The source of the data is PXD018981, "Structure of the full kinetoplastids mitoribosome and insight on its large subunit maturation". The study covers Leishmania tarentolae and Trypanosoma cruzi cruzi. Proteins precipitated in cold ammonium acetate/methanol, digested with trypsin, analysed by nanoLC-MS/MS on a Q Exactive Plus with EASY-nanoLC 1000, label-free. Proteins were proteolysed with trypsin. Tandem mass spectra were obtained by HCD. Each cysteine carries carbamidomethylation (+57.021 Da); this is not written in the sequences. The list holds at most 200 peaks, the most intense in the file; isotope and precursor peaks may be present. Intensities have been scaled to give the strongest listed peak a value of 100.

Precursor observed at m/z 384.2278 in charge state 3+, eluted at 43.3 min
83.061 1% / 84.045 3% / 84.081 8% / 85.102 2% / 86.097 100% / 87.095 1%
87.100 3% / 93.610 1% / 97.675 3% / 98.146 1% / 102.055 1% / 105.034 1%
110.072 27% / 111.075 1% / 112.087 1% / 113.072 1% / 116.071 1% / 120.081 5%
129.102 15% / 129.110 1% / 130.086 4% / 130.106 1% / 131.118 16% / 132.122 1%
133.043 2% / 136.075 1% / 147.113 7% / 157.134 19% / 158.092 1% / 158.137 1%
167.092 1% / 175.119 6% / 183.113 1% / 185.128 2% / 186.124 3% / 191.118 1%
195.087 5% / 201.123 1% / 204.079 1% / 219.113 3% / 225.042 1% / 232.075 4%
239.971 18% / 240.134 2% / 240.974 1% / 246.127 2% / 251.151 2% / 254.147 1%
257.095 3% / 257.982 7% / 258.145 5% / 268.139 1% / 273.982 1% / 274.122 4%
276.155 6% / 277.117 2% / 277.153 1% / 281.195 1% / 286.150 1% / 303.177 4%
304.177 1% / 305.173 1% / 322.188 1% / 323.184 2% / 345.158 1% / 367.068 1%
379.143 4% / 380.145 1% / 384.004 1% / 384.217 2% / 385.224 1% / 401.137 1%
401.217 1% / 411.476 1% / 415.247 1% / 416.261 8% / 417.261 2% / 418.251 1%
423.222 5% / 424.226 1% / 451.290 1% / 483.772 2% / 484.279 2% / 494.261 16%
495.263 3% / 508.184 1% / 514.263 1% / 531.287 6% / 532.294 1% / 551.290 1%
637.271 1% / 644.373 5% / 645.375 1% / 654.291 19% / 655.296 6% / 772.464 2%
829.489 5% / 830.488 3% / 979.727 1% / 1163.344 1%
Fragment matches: 175.119 -> y1+ +R, 303.177 -> y2+ +Q, 416.261 -> y3+ +L, 531.287 -> y4+ +D, 644.373 -> y5+ +L, 772.464 -> y6+ +K, 829.489 -> y7+ +G, 415.247 -> y7++, 483.772 -> y8++ +H, 185.128 -> b2+ +AL, 322.188 -> b3+ +H, 158.092 -> y1-NH3+, 286.150 -> y2-NH3+, 514.263 -> y4-NH3+, 304.177 -> b3-H2O+, 157.134 -> a2+, 167.092 -> HG-CO internal, 186.124 -> GK internal, 195.087 -> HG internal, 251.151 -> LH internal, 323.184 -> HGK internal, 84.045 -> Imm-Q-NH3, 84.081 -> Imm-K-NH3, 86.097 -> Imm-L/I, 110.072 -> Imm-H, 112.087 -> Imm-R-NH3, 87.100 -> Imm-L/I isotope, 111.075 -> Imm-H isotope, 158.137 -> a2+ isotope, 417.261 -> y3+ isotope, 532.294 -> y4+ isotope, 645.375 -> y5+ isotope, 830.488 -> y7+ isotope
Candidate peptides: {"ALHGKLDLQR": 0.99}
Mods: none | Matched intensity: 53% | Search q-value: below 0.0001 | From protein: DUF4460 domain-containing protein (LtaPh_2619800, A0A640KJ79) | Position in protein: 425-434 | Neutral mass: 1149.662 Da | Residues whose order the peaks leave open: A1-L2